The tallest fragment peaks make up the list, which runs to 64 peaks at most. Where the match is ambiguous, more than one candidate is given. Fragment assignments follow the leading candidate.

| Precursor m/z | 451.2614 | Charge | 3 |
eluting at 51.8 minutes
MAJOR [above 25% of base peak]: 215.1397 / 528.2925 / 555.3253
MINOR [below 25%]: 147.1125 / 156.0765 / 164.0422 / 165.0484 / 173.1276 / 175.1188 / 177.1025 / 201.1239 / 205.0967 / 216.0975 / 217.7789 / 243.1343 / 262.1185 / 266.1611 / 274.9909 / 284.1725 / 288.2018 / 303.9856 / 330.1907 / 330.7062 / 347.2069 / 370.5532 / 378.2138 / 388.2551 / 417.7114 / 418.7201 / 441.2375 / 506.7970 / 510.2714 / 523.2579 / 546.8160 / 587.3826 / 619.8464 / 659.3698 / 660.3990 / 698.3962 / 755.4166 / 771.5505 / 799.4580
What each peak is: IS-CO internal = 173.1276; y1 = 175.1188; IS internal = 201.1239; a2 = 215.1397; b2 = 243.1343; y2 = 288.2018; y10³⁺ = 370.5532; y9²⁺ = 506.7970; PGRPD internal = 523.2579; y10-NH3²⁺ = 546.8160; y10²⁺ = 555.3253; y5 = 587.3826; y11²⁺ = 619.8464; y7 = 799.4580
Possible sequences:
1) IEPGRPDISVIR | 99%
Chemical formula: C59H102N18O18
Monoisotopic mass: 1350.7619 Da
Share of listed intensity explained: 50%
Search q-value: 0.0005
From protein: Neural cell adhesion molecule 1b isoform X1 (ncam1b, A0A8M3B0V3)
Location: 60-71
Precursor neutral mass: 1350.762 Da
Likely co-fragmented peptide: FGGLPFHK (2+), giving y1 = 147.1125; b2 = 205.0967; b3 = 262.1185; y2 = 284.1725; y4 = 528.2925; y6 = 698.3962; y7 = 755.4166

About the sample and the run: Derived from Danio rerio. The sample: material: photoreceptor outer segments (retina); genotype: bbs1 knockout; time: adult, 5 months; extract: sucrose gradient enriched outer segments. The proteins underwent trypsin digestion. Acquired on Q Exactive HF with HCD.